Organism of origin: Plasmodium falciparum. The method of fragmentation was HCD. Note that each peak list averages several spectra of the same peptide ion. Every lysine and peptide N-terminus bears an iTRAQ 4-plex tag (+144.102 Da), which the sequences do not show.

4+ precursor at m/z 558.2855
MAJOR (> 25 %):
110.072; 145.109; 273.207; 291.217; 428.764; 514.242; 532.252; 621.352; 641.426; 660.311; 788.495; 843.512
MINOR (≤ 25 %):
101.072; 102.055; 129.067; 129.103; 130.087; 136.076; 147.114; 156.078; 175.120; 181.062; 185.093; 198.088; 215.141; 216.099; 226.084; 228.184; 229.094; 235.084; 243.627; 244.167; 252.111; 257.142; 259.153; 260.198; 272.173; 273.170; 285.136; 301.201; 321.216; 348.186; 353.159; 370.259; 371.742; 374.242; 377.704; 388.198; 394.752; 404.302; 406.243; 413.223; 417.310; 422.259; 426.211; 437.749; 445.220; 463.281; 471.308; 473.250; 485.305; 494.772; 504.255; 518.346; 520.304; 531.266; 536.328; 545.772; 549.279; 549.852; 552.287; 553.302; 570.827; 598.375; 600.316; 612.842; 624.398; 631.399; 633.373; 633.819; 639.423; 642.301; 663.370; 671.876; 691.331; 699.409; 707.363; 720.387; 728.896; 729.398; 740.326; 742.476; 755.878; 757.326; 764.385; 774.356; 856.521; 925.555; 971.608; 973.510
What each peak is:
m/z 175.120: y1
m/z 272.173: y2
m/z 641.426: y4
m/z 321.216: y4++
m/z 788.495: y5
m/z 394.752: y5++
m/z 925.555: y6
m/z 463.281: y6++
m/z 520.304: y7++
m/z 570.827: y8++
m/z 621.352: y9++
m/z 671.876: y10++
m/z 728.896: y11++
m/z 273.170: b1
m/z 388.198: b2
m/z 445.220: b3
m/z 532.252: b4
m/z 660.311: b5
m/z 774.356: b6
m/z 624.398: y4-NH3
m/z 612.842: y9-NH3++
m/z 720.387: y11-NH3++
m/z 514.242: b4-H2O
m/z 642.301: b5-H2O
m/z 757.326: b6-NH3
m/z 504.255: a4
m/z 353.159: internal TNH
m/z 101.072: imm. Q
m/z 110.072: imm. H
m/z 145.109: whole tag
m/z 729.398: y11++ iso1
Likeliest peptide: QDGSQNNTTTNHFPKPR (prob. 99%)
Chemical formula: C88[13C]6H148N30[15N]2O31
Calculated monoisotopic mass: 2229.1130 Da
Share of listed intensity explained: 43%
From protein: Falstatin (ICP, Q8I333)
Organism: Plasmodium falciparum
Stretches of unproven order: P14-K15